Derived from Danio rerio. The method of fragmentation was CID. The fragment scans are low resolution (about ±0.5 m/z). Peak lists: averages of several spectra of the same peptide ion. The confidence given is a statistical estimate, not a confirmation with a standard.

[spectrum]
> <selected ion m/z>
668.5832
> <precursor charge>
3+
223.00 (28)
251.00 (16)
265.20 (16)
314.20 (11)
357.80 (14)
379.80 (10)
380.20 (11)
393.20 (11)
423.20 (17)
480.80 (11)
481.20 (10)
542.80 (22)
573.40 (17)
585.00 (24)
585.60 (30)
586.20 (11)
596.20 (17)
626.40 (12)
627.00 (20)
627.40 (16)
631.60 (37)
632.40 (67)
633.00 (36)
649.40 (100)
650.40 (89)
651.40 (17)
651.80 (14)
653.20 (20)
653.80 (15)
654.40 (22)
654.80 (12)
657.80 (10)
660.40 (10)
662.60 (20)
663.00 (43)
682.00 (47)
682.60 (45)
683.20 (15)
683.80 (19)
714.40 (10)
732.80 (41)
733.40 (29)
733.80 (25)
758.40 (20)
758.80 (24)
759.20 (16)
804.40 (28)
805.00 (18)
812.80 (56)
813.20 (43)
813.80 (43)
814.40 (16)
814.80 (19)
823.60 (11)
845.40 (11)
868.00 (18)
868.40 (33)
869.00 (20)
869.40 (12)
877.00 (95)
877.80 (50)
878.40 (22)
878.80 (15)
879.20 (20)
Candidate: SYEC[+57.0215]TGDC[+57.0215]ADMSPHMSR
Conf.: 0.99
Modified residues: carbamidomethylation on C4 and carbamidomethylation on C8; Molecular formula: C77H118N24O31S4; Monoisotopic mass: 2002.7278 Da; Matched intensity: 20%; Order not shown by the fragments: S1-Y2, C8-A9, P13-H14, M15-R17
Labelled peaks: 393.20 y3 +MSR; 627.40 y5 +PH; 714.40 y6 +S; 845.40 y7 +M; 480.80 y8(2+) +D; 596.20 y10(2+) +C[+57.0215]A; 653.80 y11(2+) +D; 682.60 y12(2+) +G; 732.80 y13(2+) +T; 812.80 y14(2+) +C[+57.0215]; 585.60 y15(3+) +E; 251.00 b2 +SY; 380.20 b3 +E; 663.00 precursor-H2O(3+)